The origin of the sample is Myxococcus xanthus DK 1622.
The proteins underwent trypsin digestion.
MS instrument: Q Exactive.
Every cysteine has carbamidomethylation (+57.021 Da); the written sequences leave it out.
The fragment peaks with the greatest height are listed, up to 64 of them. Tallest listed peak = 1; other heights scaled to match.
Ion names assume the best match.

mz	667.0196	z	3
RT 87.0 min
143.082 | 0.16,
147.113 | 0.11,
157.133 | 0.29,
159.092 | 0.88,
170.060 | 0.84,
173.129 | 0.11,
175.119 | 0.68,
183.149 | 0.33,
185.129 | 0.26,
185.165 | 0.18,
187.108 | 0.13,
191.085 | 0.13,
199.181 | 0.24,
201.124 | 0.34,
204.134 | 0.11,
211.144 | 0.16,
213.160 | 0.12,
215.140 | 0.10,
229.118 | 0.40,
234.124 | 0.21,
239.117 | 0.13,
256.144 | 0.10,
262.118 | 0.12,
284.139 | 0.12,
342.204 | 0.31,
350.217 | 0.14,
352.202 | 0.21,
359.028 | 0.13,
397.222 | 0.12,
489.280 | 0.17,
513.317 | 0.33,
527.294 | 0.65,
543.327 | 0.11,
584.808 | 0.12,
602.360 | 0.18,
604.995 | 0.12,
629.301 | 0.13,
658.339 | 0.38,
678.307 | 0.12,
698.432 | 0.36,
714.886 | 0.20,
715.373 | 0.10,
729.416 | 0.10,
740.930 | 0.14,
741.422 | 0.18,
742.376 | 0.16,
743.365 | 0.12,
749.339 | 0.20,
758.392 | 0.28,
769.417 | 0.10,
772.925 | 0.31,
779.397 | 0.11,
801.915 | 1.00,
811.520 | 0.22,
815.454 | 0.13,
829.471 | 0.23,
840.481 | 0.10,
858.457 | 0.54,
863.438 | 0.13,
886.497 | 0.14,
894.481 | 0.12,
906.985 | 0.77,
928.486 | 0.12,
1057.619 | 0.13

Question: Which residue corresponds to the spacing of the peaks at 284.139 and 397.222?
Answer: They sit 113.083 apart, and that matches leucine or isoleucine (L/I) (residue mass 113.084).

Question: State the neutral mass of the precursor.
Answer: Applying (m/z − 1.00728) × 3 yields 1998.037 Da.

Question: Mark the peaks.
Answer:
ion	m/z
int(AA)	143.082
W immonium	159.092
int(LS-CO)	173.129
y1	175.119
int(PL-CO)	183.149
int(LS)	201.124
int(PL)	211.144
int(TI)	215.140
a2	256.144
b2	284.139
y6^2	350.217
b3	397.222
y10^2	527.294
y5	543.327
y11^2	584.808
y17^3	604.995
y12^2	658.339
y13^2	714.886
y14^2	758.392
y15^2	801.915
y16^2	858.457
y8-NH3	894.481
y17^2	906.985

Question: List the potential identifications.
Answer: WPLSSLFDAAPDRPGTIR (0.99)
Likely co-fragmented peptide: LDIISSDVVM[+15.9949]VLGKPQIR (3+, m/z 667.05): b2 229.118, b3 342.204, y4 513.317, y6 698.432, y7 811.520, y9 1057.619